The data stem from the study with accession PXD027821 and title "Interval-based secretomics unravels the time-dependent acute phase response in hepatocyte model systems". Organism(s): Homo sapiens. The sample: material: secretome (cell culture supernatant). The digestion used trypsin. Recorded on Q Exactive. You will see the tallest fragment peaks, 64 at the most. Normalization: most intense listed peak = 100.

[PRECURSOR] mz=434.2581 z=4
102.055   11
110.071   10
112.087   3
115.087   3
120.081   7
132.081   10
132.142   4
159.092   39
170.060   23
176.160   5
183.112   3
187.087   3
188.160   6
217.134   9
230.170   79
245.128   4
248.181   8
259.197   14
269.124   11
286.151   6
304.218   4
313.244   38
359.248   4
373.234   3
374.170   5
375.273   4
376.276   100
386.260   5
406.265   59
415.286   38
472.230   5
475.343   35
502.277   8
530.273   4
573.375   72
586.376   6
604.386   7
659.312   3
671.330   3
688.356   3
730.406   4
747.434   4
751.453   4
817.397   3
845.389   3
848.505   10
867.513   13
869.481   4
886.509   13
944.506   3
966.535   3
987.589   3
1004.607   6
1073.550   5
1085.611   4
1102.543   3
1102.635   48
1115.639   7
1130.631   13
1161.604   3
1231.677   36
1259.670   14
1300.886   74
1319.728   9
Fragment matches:
  376.28 y1 +K[TMT6plex]
  475.34 y2 +V
  604.39 y3 +E
  751.45 y4 +F
  848.51 y5 +P
  1004.61 y6 +R
  1319.73 y8 +WE
  415.29 b2 +GK[TMT6plex]
  730.41 b4 +WE
  886.51 b5 +R
  1130.63 b7 +PF
  1259.67 b8 +E
  359.25 y1-NH3
  586.38 y3-H2O
  987.59 y6-NH3
  1115.64 y7-H2O
  869.48 b5-NH3
  966.54 b6-NH3
  573.38 a3
  1102.64 a7
  1231.68 a8
  867.51 precursor²⁺
  217.13 int(PF-CO)
  245.13 int(PF)
  286.15 int(ER)
  374.17 int(PFE)
  472.23 int(WER)
  530.27 int(ERPF)
  102.06 Imm-E
  112.09 Imm-R-NH3
  120.08 Imm-F
  159.09 Imm-W
  230.17 intact tag
Peptide call: GK[TMT6plex]WERPFEVK[TMT6plex] [very high]
Formula: C76[13C]8H130N18[15N]2O19; Calculated monoisotopic mass: 1733.0030 Da; Mass error: +0.2 ppm; Bond coverage: 7 of 9; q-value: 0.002; Observed mass: 1733.003 Da; Order not shown by the fragments: G1-K2, W3-E4